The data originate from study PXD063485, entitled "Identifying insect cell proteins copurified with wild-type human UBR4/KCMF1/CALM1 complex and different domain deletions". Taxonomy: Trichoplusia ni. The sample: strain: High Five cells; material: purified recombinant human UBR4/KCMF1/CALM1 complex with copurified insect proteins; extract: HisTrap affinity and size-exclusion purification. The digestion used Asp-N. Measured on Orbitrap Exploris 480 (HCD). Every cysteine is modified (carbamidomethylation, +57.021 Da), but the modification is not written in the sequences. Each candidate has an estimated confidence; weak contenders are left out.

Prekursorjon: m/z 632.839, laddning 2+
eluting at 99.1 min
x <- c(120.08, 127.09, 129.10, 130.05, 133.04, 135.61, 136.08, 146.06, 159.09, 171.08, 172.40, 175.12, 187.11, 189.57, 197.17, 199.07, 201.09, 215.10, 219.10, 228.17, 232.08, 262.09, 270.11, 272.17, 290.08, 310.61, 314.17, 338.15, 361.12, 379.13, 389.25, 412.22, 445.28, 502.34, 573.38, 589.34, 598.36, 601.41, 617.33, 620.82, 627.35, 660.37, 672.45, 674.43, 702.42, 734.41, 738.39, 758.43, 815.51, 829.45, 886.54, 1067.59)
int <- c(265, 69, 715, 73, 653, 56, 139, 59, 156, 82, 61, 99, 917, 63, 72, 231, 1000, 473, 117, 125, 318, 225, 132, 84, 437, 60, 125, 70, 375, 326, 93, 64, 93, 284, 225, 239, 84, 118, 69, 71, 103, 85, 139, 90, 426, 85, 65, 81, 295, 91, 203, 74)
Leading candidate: DVVKFLLACEA
Confidence: 0.90
Alternative assignments: -
Modifications: only the fixed ones
Formula: C57H93N13O17S
Monoisotopic mass: 1263.6533 Da
Source protein: Ankyrin repeat domain-containing protein 17 isoform X1 (LOC113496677, A0A7E5VUF2)
Location: 640-650
Protein's organism: Trichoplusia ni
Interpreted peaks:
219.10: y2+
379.13: y3+
215.10: b2+
314.17: b3+
589.34: b5+
702.42: b6+
815.51: b7+
886.54: b8+
201.09: y2-H2O+
361.12: y3-H2O+
187.11: a2+
674.43: a6+
228.17: VK internal
232.08: AC internal
262.09: CE-CO internal
290.08: CE internal
389.25: KFL internal
445.28: FLLA internal
502.34: KFLL internal
120.08: imm. F
133.04: imm. C(cam)